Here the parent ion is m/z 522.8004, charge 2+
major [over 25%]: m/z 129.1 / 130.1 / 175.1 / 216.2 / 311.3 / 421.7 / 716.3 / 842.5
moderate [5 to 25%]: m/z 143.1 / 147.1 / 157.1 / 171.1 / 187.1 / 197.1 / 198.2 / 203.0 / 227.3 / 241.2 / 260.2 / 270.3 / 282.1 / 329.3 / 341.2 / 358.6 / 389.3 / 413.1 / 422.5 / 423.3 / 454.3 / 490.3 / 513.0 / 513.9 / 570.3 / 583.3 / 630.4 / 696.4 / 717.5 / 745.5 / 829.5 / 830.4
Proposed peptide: SKLPETLEK
Match confidence: 98%
Other candidates: none
Molecular formula: C46H81N11O16; Monoisotopic mass: 1043.5863 Da; Precursor mass error: -0.0 ppm; Bonds covered: 5 of 8; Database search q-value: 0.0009; Protein's organism: Mycolicibacterium smegmatis; Neutral mass: 1043.586 Da; Residues whose order the peaks leave open: S1-K2, P4-E5, L7-E8
Explained peaks: [(129.1, "y(1)-H2O"), (147.1, "y(1)"), (216.2, "b(2)"), (311.3, "b(3)-H2O"), (329.3, "b(3)"), (358.6, "y(6)++"), (389.3, "y(3)"), (490.3, "y(4)"), (716.3, "y(6)"), (717.5, "y(6) isotope"), (829.5, "y(7)"), (830.4, "y(7) isotope")]

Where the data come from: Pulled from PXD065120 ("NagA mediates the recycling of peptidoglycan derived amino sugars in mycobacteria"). Sample species: Mycolicibacterium smegmatis. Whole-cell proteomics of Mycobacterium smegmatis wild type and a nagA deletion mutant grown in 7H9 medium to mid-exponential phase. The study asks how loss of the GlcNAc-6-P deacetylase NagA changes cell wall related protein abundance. Sample conditions: material: whole cells; medium: Middlebrook 7H9; time: mid-exponential phase (OD600 0.8); genotype: nagA deletion mutant. Digestion: trypsin. For these measurements the instrument was Orbitrap Fusion. MS2 resolution: low (0.5 m/z tolerance).